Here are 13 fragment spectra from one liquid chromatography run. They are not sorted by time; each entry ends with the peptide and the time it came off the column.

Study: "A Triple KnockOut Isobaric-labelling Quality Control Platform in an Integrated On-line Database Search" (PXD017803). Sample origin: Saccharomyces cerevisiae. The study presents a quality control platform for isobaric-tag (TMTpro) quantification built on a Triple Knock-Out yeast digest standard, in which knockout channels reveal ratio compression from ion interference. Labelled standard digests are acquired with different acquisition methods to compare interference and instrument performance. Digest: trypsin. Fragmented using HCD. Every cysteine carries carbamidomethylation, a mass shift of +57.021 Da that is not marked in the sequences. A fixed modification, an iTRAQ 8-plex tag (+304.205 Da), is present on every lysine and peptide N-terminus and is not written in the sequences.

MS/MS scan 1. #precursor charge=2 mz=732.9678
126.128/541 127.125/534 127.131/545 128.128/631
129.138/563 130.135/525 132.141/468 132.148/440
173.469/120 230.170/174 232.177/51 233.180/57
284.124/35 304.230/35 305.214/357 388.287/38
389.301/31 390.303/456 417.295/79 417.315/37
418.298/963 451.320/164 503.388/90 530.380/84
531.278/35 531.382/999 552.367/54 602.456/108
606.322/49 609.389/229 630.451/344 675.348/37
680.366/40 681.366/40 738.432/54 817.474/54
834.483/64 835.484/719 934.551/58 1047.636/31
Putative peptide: ILVPEGTK
Confidence in the match: 99%
What each peak is: 451.320 = y1, 552.367 = y2, 609.389 = y3, 738.432 = y4, 835.484 = y5, 934.551 = y6, 1047.636 = y7, 418.298 = b1, 531.382 = b2, 630.451 = b3, 817.474 = y5-H2O, 390.303 = a1, 503.388 = a2, 602.456 = a3, 284.124 = PEG internal, 305.214 = tag ion
Retention time: 19.0 min

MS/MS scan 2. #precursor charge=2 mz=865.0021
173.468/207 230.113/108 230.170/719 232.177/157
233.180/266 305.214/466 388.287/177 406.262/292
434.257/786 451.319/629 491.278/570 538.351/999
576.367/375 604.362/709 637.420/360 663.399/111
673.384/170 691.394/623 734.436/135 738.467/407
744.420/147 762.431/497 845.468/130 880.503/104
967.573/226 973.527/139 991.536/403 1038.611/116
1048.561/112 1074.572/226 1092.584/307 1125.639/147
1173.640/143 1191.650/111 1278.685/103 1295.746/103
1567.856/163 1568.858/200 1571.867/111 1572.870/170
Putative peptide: EGLSATQTVSK
Confidence in the match: 99%
What each peak is: 451.319 = y1, 538.351 = y2, 637.420 = y3, 738.467 = y4, 967.573 = y6, 1038.611 = y7, 1125.639 = y8, 1295.746 = y10, 434.257 = b1, 491.278 = b2, 604.362 = b3, 691.394 = b4, 762.431 = b5, 991.536 = b7, 1092.584 = b8, 1191.650 = b9, 1278.685 = b10, 673.384 = b4-H2O, 744.420 = b5-H2O, 845.468 = b6-H2O, 973.527 = b7-H2O, 1074.572 = b8-H2O, 1173.640 = b9-H2O, 406.262 = a1, 576.367 = a3, 663.399 = a4, 734.436 = a5, 230.113 = TQ internal, 305.214 = tag ion
Retention time: 8.6 min

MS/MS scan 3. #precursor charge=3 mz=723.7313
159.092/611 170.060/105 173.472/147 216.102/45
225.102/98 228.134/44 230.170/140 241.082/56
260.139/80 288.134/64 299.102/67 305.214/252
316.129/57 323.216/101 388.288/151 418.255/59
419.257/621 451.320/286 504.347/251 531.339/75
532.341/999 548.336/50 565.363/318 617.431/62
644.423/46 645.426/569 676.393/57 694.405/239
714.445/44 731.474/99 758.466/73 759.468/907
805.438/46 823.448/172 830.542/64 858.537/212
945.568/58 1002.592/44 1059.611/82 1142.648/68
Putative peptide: NILNVSGGTWEENK
Confidence in the match: 99%
What each peak is: 451.320 = y1, 565.363 = y2, 694.405 = y3, 823.448 = y4, 419.257 = b1, 532.341 = b2, 645.426 = b3, 759.468 = b4, 858.537 = b5, 945.568 = b6, 1002.592 = b7, 1059.611 = b8, 548.336 = y2-NH3, 676.393 = y3-H2O, 805.438 = y4-H2O, 1142.648 = b9-H2O, 504.347 = a2, 617.431 = a3, 731.474 = a4, 830.542 = a5, 216.102 = GGT internal, 228.134 = LN internal, 260.139 = TW-CO internal, 288.134 = TW internal, 316.129 = WE internal, 159.092 = imm. W, 305.214 = tag ion
Retention time: 26.2 min

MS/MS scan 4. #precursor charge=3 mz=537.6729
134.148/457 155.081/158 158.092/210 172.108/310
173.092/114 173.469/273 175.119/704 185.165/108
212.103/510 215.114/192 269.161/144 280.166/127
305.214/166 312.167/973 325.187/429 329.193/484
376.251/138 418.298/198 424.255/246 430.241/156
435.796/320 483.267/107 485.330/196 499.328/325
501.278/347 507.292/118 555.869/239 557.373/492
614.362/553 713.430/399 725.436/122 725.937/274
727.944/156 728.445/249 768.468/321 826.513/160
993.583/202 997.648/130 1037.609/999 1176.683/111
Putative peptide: LRPNIVIATPGR
Confidence in the match: 99%
What each peak is: 175.119 = y1, 329.193 = y3, 430.241 = y4, 501.278 = y5, 614.362 = y6, 713.430 = y7, 826.513 = y8, 1037.609 = y10, 418.298 = b1, 997.648 = b6, 499.328 = b6++, 555.869 = b7++, 158.092 = y1-NH3, 215.114 = y2-NH3, 312.167 = y3-NH3, 483.267 = y5-H2O, 1176.683 = y11-NH3, 557.373 = b2-NH3, 768.468 = b4-NH3, 155.081 = PG internal, 173.092 = AT internal, 212.103 = PN internal, 325.187 = PNI internal, 424.255 = PNIV internal, 305.214 = tag ion
Retention time: 16.2 min

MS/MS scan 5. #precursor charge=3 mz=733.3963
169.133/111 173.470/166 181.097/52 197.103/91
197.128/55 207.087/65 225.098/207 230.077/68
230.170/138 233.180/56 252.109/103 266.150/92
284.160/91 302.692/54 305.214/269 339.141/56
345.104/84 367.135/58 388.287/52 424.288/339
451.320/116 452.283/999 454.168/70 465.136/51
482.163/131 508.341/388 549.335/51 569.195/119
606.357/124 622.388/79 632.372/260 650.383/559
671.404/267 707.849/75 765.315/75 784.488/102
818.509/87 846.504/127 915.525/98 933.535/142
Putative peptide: FPTPVSHNDDLYGK
Confidence in the match: 99%
What each peak is: 451.320 = y1, 508.341 = y2, 671.404 = y3, 784.488 = y4, 452.283 = b1, 549.335 = b2, 650.383 = b3, 846.504 = b5, 933.535 = b6, 707.849 = b10++, 632.372 = b3-H2O, 915.525 = b6-H2O, 424.288 = a1, 622.388 = a3, 818.509 = a5, 169.133 = PV-CO internal, 197.103 = SH-CO internal, 197.128 = PV internal, 207.087 = SH-H2O internal, 225.098 = SH internal, 230.077 = ND internal, 252.109 = HN internal, 266.150 = PVS-H2O internal, 284.160 = PVS internal, 339.141 = SHN internal, 345.104 = NDD internal, 367.135 = HND internal, 454.168 = SHND internal, 482.163 = HNDD internal, 305.214 = tag ion
Retention time: 19.3 min

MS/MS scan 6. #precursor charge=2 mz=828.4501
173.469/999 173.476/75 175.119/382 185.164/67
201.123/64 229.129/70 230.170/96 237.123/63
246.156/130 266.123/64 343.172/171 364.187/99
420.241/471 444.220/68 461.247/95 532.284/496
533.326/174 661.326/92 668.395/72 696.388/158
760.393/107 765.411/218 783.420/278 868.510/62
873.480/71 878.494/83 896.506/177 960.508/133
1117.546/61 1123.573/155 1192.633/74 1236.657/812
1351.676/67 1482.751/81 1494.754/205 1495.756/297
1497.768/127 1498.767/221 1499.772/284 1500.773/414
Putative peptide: DLYSLVEATNAR
Confidence in the match: 99%
What each peak is: 175.119 = y1, 246.156 = y2, 461.247 = y4, 532.284 = y5, 661.326 = y6, 760.393 = y7, 873.480 = y8, 960.508 = y9, 1123.573 = y10, 1236.657 = y11, 420.241 = b1, 533.326 = b2, 696.388 = b3, 783.420 = b4, 896.506 = b5, 229.129 = y2-NH3, 343.172 = y3-NH3, 444.220 = y4-NH3, 765.411 = b4-H2O, 878.494 = b5-H2O, 668.395 = a3, 868.510 = a5, 201.123 = SL internal, 364.187 = LYS internal
Retention time: 28.2 min

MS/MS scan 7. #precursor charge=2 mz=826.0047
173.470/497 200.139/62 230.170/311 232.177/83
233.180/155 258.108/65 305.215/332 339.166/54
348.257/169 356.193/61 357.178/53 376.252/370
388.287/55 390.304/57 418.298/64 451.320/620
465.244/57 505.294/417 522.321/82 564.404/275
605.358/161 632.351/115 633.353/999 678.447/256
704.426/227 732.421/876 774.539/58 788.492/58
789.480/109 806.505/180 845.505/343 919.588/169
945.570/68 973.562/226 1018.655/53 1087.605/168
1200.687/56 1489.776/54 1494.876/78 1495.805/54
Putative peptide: AEQVIQNIK
Confidence in the match: 99%
What each peak is: 451.320 = y1, 564.404 = y2, 678.447 = y3, 806.505 = y4, 919.588 = y5, 1018.655 = y6, 376.252 = b1, 505.294 = b2, 633.353 = b3, 732.421 = b4, 845.505 = b5, 973.562 = b6, 1087.605 = b7, 1200.687 = b8, 788.492 = y4-H2O, 789.480 = y4-NH3, 348.257 = a1, 605.358 = a3, 704.426 = a4, 945.570 = a6, 258.108 = EQ internal, 339.166 = EQV-H2O internal, 356.193 = IQN internal, 357.178 = EQV internal, 305.215 = tag ion
Retention time: 20.2 min

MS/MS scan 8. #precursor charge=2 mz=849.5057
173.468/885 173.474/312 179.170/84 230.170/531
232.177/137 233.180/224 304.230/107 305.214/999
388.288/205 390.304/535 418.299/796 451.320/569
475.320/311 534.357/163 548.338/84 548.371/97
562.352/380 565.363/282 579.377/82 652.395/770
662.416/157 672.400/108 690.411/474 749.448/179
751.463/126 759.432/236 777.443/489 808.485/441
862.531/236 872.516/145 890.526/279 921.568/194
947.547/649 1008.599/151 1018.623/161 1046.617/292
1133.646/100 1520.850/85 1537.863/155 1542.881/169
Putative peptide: LGSQSLGVSNK
Confidence in the match: 99%
What each peak is: 451.320 = y1, 565.363 = y2, 652.395 = y3, 751.463 = y4, 808.485 = y5, 921.568 = y6, 1008.599 = y7, 418.299 = b1, 475.320 = b2, 562.352 = b3, 690.411 = b4, 777.443 = b5, 890.526 = b6, 947.547 = b7, 1046.617 = b8, 1133.646 = b9, 548.338 = y2-NH3, 672.400 = b4-H2O, 759.432 = b5-H2O, 872.516 = b6-H2O, 390.304 = a1, 534.357 = a3, 662.416 = a4, 749.448 = a5, 862.531 = a6, 1018.623 = a8, 305.214 = tag ion
Retention time: 13.6 min

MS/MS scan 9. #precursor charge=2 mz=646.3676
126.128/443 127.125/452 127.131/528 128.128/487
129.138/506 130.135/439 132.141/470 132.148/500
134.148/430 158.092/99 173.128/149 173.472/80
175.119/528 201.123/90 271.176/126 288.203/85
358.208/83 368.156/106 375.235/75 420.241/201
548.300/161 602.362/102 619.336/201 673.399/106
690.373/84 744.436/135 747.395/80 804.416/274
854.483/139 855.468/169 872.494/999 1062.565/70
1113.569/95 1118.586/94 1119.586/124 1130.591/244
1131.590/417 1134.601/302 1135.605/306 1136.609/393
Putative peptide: DQAAGGLSIR
Confidence in the match: 99%
What each peak is: 175.119 = y1, 288.203 = y2, 375.235 = y3, 602.362 = y6, 673.399 = y7, 744.436 = y8, 872.494 = y9, 420.241 = b1, 548.300 = b2, 619.336 = b3, 690.373 = b4, 747.395 = b5, 804.416 = b6, 158.092 = y1-NH3, 271.176 = y2-NH3, 358.208 = y3-NH3, 854.483 = y9-H2O, 855.468 = y9-NH3
Retention time: 6.3 min

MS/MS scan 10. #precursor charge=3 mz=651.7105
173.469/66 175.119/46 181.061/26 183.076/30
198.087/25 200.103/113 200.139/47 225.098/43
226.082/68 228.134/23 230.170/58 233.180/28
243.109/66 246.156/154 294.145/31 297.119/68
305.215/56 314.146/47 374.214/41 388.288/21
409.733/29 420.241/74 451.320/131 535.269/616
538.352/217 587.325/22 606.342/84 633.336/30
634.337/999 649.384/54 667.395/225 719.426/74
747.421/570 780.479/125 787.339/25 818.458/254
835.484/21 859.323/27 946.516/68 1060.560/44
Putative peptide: DDVIAQNLIESK
Confidence in the match: 99%
What each peak is: 451.320 = y1, 538.352 = y2, 667.395 = y3, 780.479 = y4, 420.241 = b1, 535.269 = b2, 634.337 = b3, 747.421 = b4, 818.458 = b5, 946.516 = b6, 1060.560 = b7, 649.384 = y3-H2O, 606.342 = a3, 719.426 = a4, 200.103 = AQ internal, 200.139 = NL-CO internal, 228.134 = NL internal, 243.109 = QN internal, 314.146 = AQN internal, 305.215 = tag ion
Retention time: 27.4 min

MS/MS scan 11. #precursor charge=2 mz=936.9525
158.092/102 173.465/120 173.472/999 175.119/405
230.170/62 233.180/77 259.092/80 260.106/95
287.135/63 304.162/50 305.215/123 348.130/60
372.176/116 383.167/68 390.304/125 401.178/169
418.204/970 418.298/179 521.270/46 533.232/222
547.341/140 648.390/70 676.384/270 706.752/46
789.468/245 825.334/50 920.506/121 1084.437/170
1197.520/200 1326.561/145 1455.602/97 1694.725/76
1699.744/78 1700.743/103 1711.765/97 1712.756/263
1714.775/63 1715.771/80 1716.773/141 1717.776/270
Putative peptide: LEELMQYEDNER
Confidence in the match: 99%
What each peak is: 175.119 = y1, 304.162 = y2, 418.204 = y3, 533.232 = y4, 825.334 = y6, 1084.437 = y8, 1197.520 = y9, 1326.561 = y10, 1455.602 = y11, 418.298 = b1, 547.341 = b2, 676.384 = b3, 789.468 = b4, 920.506 = b5, 158.092 = y1-NH3, 287.135 = y2-NH3, 401.178 = y3-NH3, 390.304 = a1, 648.390 = a3, 259.092 = EE internal, 260.106 = MQ internal, 372.176 = EEL internal, 305.215 = tag ion
Retention time: 26.5 min

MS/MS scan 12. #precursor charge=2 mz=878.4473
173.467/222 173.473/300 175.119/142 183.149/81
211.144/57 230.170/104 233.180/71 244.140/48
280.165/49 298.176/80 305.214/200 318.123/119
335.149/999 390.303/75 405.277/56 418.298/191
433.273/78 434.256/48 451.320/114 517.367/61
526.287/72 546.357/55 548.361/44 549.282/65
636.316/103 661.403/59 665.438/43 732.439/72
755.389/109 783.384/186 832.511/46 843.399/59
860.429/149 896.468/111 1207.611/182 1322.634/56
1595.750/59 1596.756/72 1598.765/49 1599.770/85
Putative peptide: EDSFIPLSLDCR
Confidence in the match: 99%
What each peak is: 175.119 = y1, 335.149 = y2, 860.429 = y7, 1207.611 = y10, 1322.634 = y11, 434.256 = b1, 549.282 = b2, 636.316 = b3, 783.384 = b4, 896.468 = b5, 318.123 = y2-NH3, 843.399 = y7-NH3, 755.389 = a4, 183.149 = IP-CO internal, 211.144 = IP internal, 280.165 = PLS-H2O internal, 298.176 = PLS internal, 526.287 = PLSLD internal, 305.214 = tag ion
Retention time: 32.1 min

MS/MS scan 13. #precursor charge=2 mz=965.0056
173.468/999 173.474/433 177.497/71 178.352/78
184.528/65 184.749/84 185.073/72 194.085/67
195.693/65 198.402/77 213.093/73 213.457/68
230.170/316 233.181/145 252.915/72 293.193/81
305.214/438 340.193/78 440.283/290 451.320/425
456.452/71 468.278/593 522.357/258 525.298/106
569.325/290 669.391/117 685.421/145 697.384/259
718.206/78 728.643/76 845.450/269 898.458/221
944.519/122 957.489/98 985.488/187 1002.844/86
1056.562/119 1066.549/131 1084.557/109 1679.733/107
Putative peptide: YTQSNSVCYAK
Confidence in the match: 99%
What each peak is: 451.320 = y1, 522.357 = y2, 685.421 = y3, 845.450 = y4, 944.519 = y5, 468.278 = b1, 569.325 = b2, 697.384 = b3, 898.458 = b5, 985.488 = b6, 1084.557 = b7, 1066.549 = b7-H2O, 440.283 = a1, 669.391 = a3, 957.489 = a6, 1056.562 = a7, 305.214 = tag ion
Retention time: 7.2 min